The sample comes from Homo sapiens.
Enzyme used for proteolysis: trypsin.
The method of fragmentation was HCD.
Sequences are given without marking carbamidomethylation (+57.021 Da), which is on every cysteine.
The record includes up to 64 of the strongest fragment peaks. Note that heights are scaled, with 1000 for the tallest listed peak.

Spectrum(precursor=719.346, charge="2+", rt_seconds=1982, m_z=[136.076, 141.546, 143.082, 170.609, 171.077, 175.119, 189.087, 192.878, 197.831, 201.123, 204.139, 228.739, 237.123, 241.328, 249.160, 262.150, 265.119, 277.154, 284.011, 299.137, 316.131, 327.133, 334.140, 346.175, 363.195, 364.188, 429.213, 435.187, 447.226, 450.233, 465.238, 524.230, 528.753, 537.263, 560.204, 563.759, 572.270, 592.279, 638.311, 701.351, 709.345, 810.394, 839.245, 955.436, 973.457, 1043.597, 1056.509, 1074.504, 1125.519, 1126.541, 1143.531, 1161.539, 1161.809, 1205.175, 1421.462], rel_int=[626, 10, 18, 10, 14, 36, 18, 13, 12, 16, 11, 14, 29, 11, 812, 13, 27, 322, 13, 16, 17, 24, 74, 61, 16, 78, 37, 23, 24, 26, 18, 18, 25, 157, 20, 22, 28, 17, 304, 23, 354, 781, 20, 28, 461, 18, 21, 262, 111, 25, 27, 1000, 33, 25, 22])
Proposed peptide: YLSTYTATSSTSR
Est. probability: 0.99
Molecular formula: C61H96N16O24
Calculated mass: 1436.6783 Da
Explained intensity: 89%
From protein: Myb-related protein A (MYBL1, P10243)
Protein positions: 736-748
Taxon: Homo sapiens
Precursor neutral mass: 1436.677 Da
Residues whose order the peaks leave open: Y1-L2
Fragment ions: 175.119: y1+, 262.150: y2+, 363.195: y3+, 450.233: y4+, 537.263: y5+, 638.311: y6+, 709.345: y7+, 810.394: y8+, 973.457: y9+, 1074.504: y10+, 1161.539: y11+, 277.154: b2+, 364.188: b3+, 465.238: b4+, 955.436: y9-H2O+, 528.753: y10-H2O++, 1143.531: y11-H2O+, 572.270: y11-H2O++, 346.175: b3-H2O+, 447.226: b4-H2O+, 249.160: a2+, 171.077: int(ST-H2O), 189.087: int(ST), 201.123: int(LS), 237.123: int(TY-CO), 265.119: int(TY), 136.076: immonium Y